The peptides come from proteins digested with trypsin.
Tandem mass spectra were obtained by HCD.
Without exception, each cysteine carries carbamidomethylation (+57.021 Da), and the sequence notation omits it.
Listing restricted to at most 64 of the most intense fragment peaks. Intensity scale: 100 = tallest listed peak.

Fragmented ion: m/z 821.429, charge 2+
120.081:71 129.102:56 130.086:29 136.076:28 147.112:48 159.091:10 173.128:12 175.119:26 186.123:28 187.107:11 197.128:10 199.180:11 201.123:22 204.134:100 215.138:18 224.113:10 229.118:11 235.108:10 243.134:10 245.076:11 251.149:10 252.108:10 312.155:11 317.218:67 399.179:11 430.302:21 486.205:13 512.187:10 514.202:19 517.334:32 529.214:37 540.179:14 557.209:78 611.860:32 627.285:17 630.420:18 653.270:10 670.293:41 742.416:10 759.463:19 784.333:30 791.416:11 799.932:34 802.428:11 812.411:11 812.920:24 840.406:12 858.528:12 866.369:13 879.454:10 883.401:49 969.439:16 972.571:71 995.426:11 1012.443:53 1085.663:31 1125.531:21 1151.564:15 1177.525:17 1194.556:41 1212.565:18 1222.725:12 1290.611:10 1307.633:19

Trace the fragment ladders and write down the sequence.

Precursor neutral mass is 1640.843 Da (m/z 821.429, charge state 2+).

The y series is read from the C-terminus and starts from water plus a proton (19.018):
y1 147.112: +128.094 = K
y2 204.134: +57.022 = G
y3 317.218: +113.084 = L/I
y4 430.302: +113.084 = L/I
y5 517.334: +87.032 = S
y6 630.420: +113.086 = L/I
y7 759.463: +129.043 = E
y8 858.528: +99.065 = V
y9 972.571: +114.043 = N
y10 1085.663: +113.092 = L/I
Mass difference, last y ion to MH+: 556.19 = a stretch of undetermined residues

b ions, from the N-terminus, starting at a proton (1.007):
b 557.209: +556.202 = a stretch of undetermined residues
b 670.293: +113.084 = L/I
b 784.333: +114.040 = N
b 883.401: +99.068 = V
b 1012.443: +129.042 = E
b 1125.531: +113.088 = L/I
b 1212.565: +87.034 = S

The steps fix [556.202 Da]LNVELSLLGK, where a mass stands for residues that they leave open. L stands for leucine or isoleucine, which have the same mass.

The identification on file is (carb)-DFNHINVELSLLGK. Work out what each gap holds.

- (carb)-DFNH: calculated 556.203, observed 556.202
Its calculated mass is 1640.852 Da, and the precursor gives 1640.843.

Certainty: 0.99
Fragment assignments: 204.134 [y2], 557.209 [b4], 120.081 [immonium F], 972.571 [y9], 317.218 [y3], 129.102 [y1-H2O], 1012.443 [b8], 883.401 [b7], 147.112 [y1], 1194.556 [b10-H2O], 670.293 [b5], 529.214 [a4], 611.860 [y11 2+], 517.334 [y5], 1085.663 [y10], 784.333 [b6], 130.086 [y1-NH3], 186.123 [y2-H2O], 812.920 [p-NH3 2+], 201.123 [int LS], 1125.531 [b9], 430.302 [y4], 759.463 [y7], 1307.633 [b11-H2O], 630.420 [y6], 1212.565 [b10], 215.138 [int EL-CO], 540.179 [b4-NH3], 858.528 [y8], 173.128 [int LS-CO], 187.107 [y2-NH3], 229.118 [int VE], 995.426 [b8-NH3], 399.179 [int FNH], 653.270 [b5-NH3], 251.149 [int HI], 224.113 [int NH-CO], 742.416 [y13 2+], 243.134 [int EL], 252.108 [int NH]